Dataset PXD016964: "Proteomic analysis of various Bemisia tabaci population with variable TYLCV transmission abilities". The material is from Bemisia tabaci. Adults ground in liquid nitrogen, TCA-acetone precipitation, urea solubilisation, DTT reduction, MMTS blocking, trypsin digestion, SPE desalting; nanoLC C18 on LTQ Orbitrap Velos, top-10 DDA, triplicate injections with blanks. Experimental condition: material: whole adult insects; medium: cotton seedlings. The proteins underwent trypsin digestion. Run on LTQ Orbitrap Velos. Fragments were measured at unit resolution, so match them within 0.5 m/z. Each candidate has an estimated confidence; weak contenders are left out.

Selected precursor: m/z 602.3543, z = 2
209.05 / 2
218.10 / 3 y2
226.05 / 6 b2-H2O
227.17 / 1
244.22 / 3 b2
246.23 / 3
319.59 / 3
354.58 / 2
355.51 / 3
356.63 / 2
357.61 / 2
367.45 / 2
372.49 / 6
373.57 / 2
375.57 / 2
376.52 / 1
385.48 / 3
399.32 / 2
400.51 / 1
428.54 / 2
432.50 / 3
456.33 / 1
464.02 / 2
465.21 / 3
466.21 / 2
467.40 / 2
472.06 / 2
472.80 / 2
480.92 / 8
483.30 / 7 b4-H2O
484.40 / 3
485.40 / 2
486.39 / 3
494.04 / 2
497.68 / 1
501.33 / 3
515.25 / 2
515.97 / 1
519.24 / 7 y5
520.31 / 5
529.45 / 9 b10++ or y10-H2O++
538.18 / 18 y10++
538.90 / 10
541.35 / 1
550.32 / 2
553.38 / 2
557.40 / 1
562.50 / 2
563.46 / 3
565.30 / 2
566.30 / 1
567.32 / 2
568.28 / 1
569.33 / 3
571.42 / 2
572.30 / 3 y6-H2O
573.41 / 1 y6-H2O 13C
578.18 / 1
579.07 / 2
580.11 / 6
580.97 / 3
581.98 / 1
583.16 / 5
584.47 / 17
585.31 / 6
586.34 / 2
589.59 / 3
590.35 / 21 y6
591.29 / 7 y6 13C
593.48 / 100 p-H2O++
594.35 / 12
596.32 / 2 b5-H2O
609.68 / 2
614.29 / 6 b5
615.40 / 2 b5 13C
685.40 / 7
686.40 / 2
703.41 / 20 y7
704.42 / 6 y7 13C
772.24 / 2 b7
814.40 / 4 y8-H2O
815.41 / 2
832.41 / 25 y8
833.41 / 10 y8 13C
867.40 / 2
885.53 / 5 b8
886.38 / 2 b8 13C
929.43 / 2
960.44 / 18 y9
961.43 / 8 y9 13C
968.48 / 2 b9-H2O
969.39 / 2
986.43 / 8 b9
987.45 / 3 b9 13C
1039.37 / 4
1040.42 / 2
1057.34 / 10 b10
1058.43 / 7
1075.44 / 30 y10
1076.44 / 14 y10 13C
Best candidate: KDKEIASLTAK
Match confidence: good, 90%
Next best: n/a
Modifications: none
Molecular formula: C52H94N14O18
Theoretical neutral mass: 1202.6871 Da
Bond coverage: 10 of 10
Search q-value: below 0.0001
Protein: Myosin heavy chain, muscle (BEMITA_LOCUS1370, A0A9P0A0Z4)
Protein positions: 1085-1095